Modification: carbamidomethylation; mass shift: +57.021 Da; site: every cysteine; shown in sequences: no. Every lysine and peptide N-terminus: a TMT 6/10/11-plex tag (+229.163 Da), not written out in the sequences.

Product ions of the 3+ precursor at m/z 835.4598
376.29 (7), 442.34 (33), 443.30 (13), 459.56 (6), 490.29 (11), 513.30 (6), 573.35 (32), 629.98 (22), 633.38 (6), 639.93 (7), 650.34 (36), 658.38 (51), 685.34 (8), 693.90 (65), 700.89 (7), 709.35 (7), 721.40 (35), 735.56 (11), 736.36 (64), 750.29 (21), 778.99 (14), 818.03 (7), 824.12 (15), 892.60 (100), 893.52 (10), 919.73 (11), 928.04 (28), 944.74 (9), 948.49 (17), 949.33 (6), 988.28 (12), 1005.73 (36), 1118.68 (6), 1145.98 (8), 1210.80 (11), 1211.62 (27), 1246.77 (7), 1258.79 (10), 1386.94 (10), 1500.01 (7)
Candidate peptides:
* YPEVAENLLGALGNLACNK, confident
Mods: only the fixed ones
Elemental formula: C105[13C]8H184N26[15N]2O33S
Calculated mass: 2503.3510 Da
Precursor error: +2.6 ppm
Share of listed intensity explained: 67%
Protein match: Protein kinase domain-containing protein (PAPYR_4618, A0ABQ8UJD5)
Annotated peaks:
y1	376.29
y2 or b2	490.29
b8^2+	573.35
b9^2+	629.98
y3-NH3	633.38
y3	650.34
b10^2+	658.38
b11-H2O^2+ or b11-NH3^2+	685.34
b11^2+	693.90
y4	721.40
b12^2+	750.29
b13^2+	778.99
b15^2+	892.60
b16^2+	928.04
y6	948.49
y6 13C	949.33
y7	1005.73
y8	1118.68
y10	1246.77
b9	1258.79
b11	1386.94
b12	1500.01

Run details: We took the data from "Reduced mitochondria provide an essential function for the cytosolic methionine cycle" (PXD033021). Origin (species): Paratrimastix pyriformis. The sample: material: cells; tmt channels: differential centrifugation subcellular fractions (LOPIT). The protein sample was treated with trypsin for digestion. Instrument: Orbitrap Fusion; fragmentation: CID. The fragment scans are low resolution (about ±0.5 m/z).